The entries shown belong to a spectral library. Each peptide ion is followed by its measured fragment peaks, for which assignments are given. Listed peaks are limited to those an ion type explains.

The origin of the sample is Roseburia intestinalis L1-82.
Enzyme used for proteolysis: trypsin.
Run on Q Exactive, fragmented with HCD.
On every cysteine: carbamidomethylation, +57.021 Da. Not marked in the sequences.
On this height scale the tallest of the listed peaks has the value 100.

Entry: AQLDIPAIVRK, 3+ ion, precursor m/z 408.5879
86.097 100 imm(L/I)
88.040 5 imm(D)
129.102 27 y(1)-H2O
130.086 3 y(1)-NH3
141.102 6 internal PA-CO
147.113 8 y(1)
169.097 7 internal PA
183.076 14 b(2)-NH3
185.165 6 internal IV-CO
200.103 25 b(2)
201.123 14 internal LD-CO
213.160 3 internal IV
229.118 11 internal LD
342.232 40 y(6)²⁺
402.281 8 y(3)
515.368 10 y(4)
586.403 12 y(5)
683.456 39 y(6)
Est. probability: 99%

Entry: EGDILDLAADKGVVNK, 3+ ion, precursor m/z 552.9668
129.102 62 y(1)-H2O
130.086 16 y(1)-NH3
147.113 30 y(1)
157.134 13 internal LA-CO
169.061 23 b(2)-H2O
185.128 11 internal LA
201.123 100 internal DI-CO
229.118 58 internal DI
244.129 15 y(2)-NH3
261.156 34 y(2)
284.088 29 b(3)-H2O
300.155 23 internal DLA
302.099 15 b(3)
342.202 27 internal DIL
360.223 18 y(3)
371.193 10 internal DLAA
397.171 19 b(4)-H2O
415.740 10 y(8)²⁺
451.259 27 y(9)²⁺
507.802 29 y(10)²⁺
516.314 23 y(5)
565.315 36 y(11)²⁺
621.856 41 y(12)²⁺
644.409 16 y(6)
759.437 20 y(7)
830.474 35 y(8)
901.509 33 y(9)
Est. probability: 99%

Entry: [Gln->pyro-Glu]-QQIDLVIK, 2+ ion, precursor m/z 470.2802
72.081 24 imm(V)
84.045 27 a(1)
84.081 11 imm(K-NH3)
86.097 100 imm(L/I)
129.102 14 y(1)-H2O
130.086 13 y(1)-NH3
147.113 24 y(1)
185.165 5 internal LV-CO
201.123 6 internal ID-CO
212.103 10 a(2)
213.160 4 internal LV
229.118 10 internal ID
240.097 27 b(2)
260.196 21 y(2)
325.187 3 a(3)
328.186 9 internal DLV
342.202 5 internal IDL
353.182 3 b(3)
359.265 6 y(3)
441.271 3 internal IDLV
451.181 5 b(4)-NH3
468.209 9 b(4)
472.349 7 y(4)
587.376 18 y(5)
700.459 7 y(6)
Est. probability: 99%

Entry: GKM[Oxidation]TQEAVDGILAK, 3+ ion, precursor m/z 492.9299
102.055 17 imm(E)
129.102 100 y(1)-H2O
130.086 18 y(1)-NH3
147.113 40 y(1)
186.124 13 b(2)
200.139 9 y(2)-H2O
218.150 48 y(2)
286.139 32 internal AVD
331.234 30 y(3)
399.223 8 internal DGIL
501.340 30 y(5)
616.366 59 y(6)
691.304 8 b(6)
715.434 25 y(7)
762.345 13 b(7)
786.471 9 y(8)
Est. probability: 99%